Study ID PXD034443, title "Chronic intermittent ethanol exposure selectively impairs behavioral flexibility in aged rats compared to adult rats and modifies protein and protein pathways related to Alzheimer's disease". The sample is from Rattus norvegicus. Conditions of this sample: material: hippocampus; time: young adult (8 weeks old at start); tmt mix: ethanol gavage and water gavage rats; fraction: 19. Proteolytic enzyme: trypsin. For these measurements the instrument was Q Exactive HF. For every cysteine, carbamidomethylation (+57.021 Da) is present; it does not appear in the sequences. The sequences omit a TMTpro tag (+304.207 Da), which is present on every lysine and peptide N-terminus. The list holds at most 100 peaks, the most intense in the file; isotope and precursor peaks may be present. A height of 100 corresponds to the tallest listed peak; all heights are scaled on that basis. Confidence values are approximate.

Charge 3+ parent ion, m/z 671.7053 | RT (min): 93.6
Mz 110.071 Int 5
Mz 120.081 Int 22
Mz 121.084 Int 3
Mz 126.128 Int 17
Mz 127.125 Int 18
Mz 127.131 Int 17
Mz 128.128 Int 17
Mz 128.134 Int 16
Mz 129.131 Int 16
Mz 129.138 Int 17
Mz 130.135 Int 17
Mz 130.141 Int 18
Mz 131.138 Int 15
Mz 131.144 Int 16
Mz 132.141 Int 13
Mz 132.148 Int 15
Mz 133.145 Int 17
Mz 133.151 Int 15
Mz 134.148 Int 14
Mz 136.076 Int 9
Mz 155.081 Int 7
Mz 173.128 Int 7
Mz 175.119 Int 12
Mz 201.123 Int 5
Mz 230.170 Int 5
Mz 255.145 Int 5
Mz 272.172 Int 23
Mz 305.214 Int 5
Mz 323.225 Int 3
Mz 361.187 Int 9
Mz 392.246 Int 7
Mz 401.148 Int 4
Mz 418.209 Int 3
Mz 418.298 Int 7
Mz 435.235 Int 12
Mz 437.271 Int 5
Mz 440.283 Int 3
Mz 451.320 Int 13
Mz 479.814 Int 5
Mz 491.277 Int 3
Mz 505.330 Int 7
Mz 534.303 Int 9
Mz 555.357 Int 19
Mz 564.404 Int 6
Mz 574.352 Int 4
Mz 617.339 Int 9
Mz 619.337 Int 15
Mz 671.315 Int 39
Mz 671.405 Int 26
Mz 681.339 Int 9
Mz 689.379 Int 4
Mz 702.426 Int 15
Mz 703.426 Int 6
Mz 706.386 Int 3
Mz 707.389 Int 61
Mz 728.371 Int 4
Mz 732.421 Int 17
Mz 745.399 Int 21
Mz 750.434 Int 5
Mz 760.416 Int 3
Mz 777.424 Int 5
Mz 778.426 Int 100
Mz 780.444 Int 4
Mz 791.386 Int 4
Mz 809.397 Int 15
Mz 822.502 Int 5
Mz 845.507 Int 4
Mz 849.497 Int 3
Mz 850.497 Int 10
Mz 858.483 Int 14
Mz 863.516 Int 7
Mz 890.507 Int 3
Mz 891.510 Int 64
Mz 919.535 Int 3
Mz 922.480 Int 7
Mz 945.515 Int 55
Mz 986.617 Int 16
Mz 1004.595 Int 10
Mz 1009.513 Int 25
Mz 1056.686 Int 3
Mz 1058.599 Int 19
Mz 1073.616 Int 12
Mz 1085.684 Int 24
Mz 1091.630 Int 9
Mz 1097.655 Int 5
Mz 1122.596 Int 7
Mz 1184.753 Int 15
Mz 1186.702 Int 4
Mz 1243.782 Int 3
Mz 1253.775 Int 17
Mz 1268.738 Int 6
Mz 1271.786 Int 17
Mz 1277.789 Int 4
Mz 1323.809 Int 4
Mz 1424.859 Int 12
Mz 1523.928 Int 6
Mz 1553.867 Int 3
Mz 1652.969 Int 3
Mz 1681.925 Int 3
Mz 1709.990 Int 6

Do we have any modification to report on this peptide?
Yep: oxidation on M11.

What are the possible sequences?
SLSDALISLQM[Oxidation]VYPR (99%)

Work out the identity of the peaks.
175.119,y1
272.172,y2
435.235,y3
534.303,y4
681.339,y5
809.397,y6
922.480,y7
1009.513,y8
1122.596,y9
392.246,b1
505.330,b2
707.389,b4
778.426,b5
891.510,b6
1004.595,b7
1091.630,b8
255.145,y2-NH3
418.209,y3-NH3
617.339,y5-CH4SO
745.399,y6-CH4SO
858.483,y7-CH4SO
945.515,y8-CH4SO
1058.599,y9-CH4SO
574.352,b3-H2O
689.379,b4-H2O
760.416,b5-H2O
1073.616,b8-H2O
1186.702,b9-H2O
750.434,a5
863.516,a6
173.128,internal-LS-CO
201.123,internal-LS
136.076,immonium Y
305.214,cleaved tag
126.128,reporter
127.125,reporter
127.131,reporter
128.128,reporter
128.134,reporter
129.131,reporter
129.138,reporter
130.135,reporter
130.141,reporter
131.138,reporter
131.144,reporter
132.141,reporter
132.148,reporter
133.145,reporter
133.151,reporter
134.148,reporter